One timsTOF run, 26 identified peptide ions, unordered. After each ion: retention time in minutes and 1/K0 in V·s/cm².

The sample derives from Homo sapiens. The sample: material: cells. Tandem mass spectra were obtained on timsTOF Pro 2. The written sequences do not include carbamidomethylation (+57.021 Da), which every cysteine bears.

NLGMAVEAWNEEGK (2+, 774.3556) RT 77.7 min; 1/K0 = 0.977
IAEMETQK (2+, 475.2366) RT 15.3 min; 1/K0 = 0.800
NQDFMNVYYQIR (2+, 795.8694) RT 88.9 min; 1/K0 = 1.010
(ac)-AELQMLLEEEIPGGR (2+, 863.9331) RT 114.5 min; 1/K0 = 1.103
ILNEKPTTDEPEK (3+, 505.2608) RT 38.3 min; 1/K0 = 0.717
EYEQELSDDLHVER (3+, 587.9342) RT 66.9 min; 1/K0 = 0.857
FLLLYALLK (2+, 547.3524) RT 110.8 min; 1/K0 = 0.895
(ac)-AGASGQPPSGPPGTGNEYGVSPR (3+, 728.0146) RT 48.6 min; 1/K0 = 0.893
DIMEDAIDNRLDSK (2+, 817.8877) RT 76.0 min; 1/K0 = 1.048
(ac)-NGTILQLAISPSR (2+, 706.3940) RT 54.4 min; 1/K0 = 0.975
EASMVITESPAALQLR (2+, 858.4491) RT 87.8 min; 1/K0 = 1.071
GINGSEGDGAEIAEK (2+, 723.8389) RT 43.0 min; 1/K0 = 0.934
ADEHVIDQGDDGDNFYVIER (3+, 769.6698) RT 77.7 min; 1/K0 = 0.885
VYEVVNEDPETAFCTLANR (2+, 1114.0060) RT 94.5 min; 1/K0 = 1.193
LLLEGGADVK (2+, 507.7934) RT 57.7 min; 1/K0 = 0.838
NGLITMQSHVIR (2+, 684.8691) RT 58.1 min; 1/K0 = 0.973
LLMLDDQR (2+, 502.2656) RT 63.1 min; 1/K0 = 0.844
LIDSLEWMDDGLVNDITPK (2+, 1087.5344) RT 109.5 min; 1/K0 = 1.193
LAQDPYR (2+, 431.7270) RT 34.9 min; 1/K0 = 0.759
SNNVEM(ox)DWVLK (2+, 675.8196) RT 69.2 min; 1/K0 = 0.932
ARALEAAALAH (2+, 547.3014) RT 90.5 min; 1/K0 = 0.896
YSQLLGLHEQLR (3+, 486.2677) RT 65.8 min; 1/K0 = 0.806
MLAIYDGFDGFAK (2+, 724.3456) RT 97.8 min; 1/K0 = 0.972
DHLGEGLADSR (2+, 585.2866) RT 40.3 min; 1/K0 = 0.871
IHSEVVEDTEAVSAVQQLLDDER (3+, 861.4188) RT 101.1 min; 1/K0 = 0.959
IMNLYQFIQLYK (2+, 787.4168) RT 109.9 min; 1/K0 = 1.024